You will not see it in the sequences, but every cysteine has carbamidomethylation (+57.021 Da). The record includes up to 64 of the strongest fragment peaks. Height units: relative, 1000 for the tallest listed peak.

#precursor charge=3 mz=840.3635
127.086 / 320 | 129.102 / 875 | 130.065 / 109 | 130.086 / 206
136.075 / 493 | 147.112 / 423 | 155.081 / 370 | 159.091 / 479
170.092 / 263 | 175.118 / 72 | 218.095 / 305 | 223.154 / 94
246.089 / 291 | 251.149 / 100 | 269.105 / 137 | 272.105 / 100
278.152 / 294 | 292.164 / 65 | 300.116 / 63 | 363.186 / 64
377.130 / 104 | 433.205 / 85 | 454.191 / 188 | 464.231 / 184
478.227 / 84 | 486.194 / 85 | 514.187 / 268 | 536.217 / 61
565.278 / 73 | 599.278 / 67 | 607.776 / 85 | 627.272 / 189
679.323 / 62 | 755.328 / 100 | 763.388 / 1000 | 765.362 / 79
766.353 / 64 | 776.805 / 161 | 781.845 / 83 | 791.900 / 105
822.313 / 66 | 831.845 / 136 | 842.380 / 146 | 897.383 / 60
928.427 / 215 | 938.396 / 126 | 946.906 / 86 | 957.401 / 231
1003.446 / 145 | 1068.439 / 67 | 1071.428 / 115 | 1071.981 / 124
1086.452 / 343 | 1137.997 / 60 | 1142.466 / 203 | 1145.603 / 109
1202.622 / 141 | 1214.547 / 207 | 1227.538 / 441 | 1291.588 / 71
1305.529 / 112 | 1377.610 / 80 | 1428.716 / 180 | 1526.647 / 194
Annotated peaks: 147.11 -> y1; 278.15 -> y2; 464.23 -> y3; 565.28 -> y4; 679.32 -> y5; 1086.45 -> y8; 1214.55 -> y9; 607.78 -> y9++; 1377.61 -> y10; 946.91 -> y15++; 1003.45 -> y16++; 1071.98 -> y17++; 246.09 -> b2; 377.13 -> b3; 514.19 -> b4; 627.27 -> b5; 755.33 -> b6; 1071.43 -> b9; 536.22 -> b9++; 1142.47 -> b10; 1305.53 -> b11; 129.10 -> y1-H2O; 130.09 -> y1-NH3; 1068.44 -> y8-H2O; 938.40 -> y15-NH3++; 218.10 -> a2; 486.19 -> a4; 599.28 -> a5; 223.15 -> internal HI-CO; 251.15 -> internal HI; 269.11 -> internal MH; 292.16 -> internal YK; 136.08 -> immonium Y; 159.09 -> immonium W
Best match: NMMHIQSDNAYKEDYNTWMK
Confidence: 0.99
Competing matches: nothing close
Elemental formula: C108H159N29O35S3
Calculated monoisotopic mass: 2518.0716 Da
Precursor mass error: -1.1 ppm
Explained intensity: 56%
Bonds covered: 14 of 19
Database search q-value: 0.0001
Protein's organism: Mus musculus
Neutral mass: 2518.069 Da
Order not fixed by the main ion series: N1-M2, S7-N9, E13-Y15

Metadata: The biological material was derived from Mus musculus. Conditions of this sample: strain: C57BL/6J; material: quadriceps muscle; extract: multiplexed kinase inhibitor bead enrichment. enzyme=trypsin. Fragmentation by HCD; spectra measured on Q Exactive HF.